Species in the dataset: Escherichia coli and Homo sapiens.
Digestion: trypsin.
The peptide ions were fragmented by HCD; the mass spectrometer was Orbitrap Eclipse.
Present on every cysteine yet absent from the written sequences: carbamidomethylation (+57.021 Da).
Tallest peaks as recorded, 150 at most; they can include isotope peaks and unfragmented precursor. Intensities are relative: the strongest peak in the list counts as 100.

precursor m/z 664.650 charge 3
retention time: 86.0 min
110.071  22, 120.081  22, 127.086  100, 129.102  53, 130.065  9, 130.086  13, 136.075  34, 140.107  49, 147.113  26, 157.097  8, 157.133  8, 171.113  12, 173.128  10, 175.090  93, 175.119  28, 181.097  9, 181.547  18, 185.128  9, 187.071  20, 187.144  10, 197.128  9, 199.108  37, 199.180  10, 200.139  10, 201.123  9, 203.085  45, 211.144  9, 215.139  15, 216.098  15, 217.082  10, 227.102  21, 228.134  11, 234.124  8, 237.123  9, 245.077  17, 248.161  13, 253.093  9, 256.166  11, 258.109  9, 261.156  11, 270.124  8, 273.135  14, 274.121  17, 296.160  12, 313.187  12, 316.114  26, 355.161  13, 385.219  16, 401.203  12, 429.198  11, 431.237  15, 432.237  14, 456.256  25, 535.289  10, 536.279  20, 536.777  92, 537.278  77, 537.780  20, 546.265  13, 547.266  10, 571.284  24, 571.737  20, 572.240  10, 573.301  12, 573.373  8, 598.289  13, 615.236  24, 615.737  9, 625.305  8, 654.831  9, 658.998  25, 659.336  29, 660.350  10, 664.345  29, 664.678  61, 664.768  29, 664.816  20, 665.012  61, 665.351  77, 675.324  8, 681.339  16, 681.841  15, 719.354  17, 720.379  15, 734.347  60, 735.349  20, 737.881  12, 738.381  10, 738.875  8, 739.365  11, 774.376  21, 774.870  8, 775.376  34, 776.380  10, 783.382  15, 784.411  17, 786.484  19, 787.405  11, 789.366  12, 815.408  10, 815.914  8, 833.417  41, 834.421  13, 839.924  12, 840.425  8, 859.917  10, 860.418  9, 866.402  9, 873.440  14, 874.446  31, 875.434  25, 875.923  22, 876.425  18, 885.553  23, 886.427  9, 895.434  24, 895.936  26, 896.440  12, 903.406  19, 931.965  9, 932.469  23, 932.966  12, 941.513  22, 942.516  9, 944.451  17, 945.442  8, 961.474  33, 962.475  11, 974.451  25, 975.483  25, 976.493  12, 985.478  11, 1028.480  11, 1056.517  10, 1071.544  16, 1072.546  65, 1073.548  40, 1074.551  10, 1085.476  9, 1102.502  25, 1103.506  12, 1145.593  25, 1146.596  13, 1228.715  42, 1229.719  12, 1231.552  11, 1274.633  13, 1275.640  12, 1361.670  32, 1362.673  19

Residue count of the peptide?
17 residues long.

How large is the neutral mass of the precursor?
The expression (m/z − 1.00728) × 3 evaluates to 1990.928 Da.

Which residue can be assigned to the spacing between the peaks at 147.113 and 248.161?
With a residue mass of 101.048, threonine (T) matches the gap of 101.048.

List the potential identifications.
AMADELSEK(prop)QVYDAHTK
Posterior probability: 90%
Runners-up: none close

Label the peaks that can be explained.
imm. H (110.071) | y1-18 (129.102) | y1-17 (130.086) | imm. Y (136.075) | y1 (147.113) | a2 (175.090) | b2 (203.085) | y2 (248.161) | b3 (274.121) | int ADE (316.114) | y3 (385.219) | int SEK(prop) (401.203) | int ADEL (429.198) | y4 (456.256) | y5 (571.284) | y9(2+) (573.301) | y11(2+) (681.339) | y11(2+) isotope (681.841) | y6 (734.347) | y6 isotope (735.349) | y12(2+) (737.881) | y12(2+) isotope (738.381) | y7-18 (815.408) | y7 (833.417) | y7 isotope (834.421) | y14(2+) (859.917) | y14(2+) isotope (860.418) | y15-18(2+) (886.427) | y15(2+) (895.434) | y15(2+) isotope (895.936) | y15(2+) 2nd isotope (896.440) | y8-17 (944.451) | y8 (961.474) | y8 isotope (962.475) | y9 (1145.593) | y9 isotope (1146.596) | y10 (1274.633) | y10 isotope (1275.640) | y11 (1361.670) | y11 isotope (1362.673)